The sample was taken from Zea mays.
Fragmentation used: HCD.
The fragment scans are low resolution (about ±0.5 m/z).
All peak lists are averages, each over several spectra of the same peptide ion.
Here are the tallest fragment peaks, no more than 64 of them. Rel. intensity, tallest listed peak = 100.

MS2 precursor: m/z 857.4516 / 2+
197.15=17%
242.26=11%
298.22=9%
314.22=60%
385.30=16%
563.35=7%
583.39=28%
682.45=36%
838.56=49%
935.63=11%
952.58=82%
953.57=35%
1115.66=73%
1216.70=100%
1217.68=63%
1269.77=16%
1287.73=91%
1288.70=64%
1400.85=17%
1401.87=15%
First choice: EIALATYNGVVNFFR, probability 0.99
Modifications: none
Formula: C80H120N20O22
Bonds covered: 8 of 14
Marked peaks: 314.22 -> b3, 583.39 -> y4, 682.45 -> y5, 838.56 -> y7, 935.63 -> y8-NH3, 952.58 -> y8, 953.57 -> y8 13C, 1115.66 -> y9, 1216.70 -> y10, 1217.68 -> y10 13C, 1269.77 -> y11-H2O, 1287.73 -> y11, 1288.70 -> y11 13C, 1400.85 -> y12, 1401.87 -> y12 13C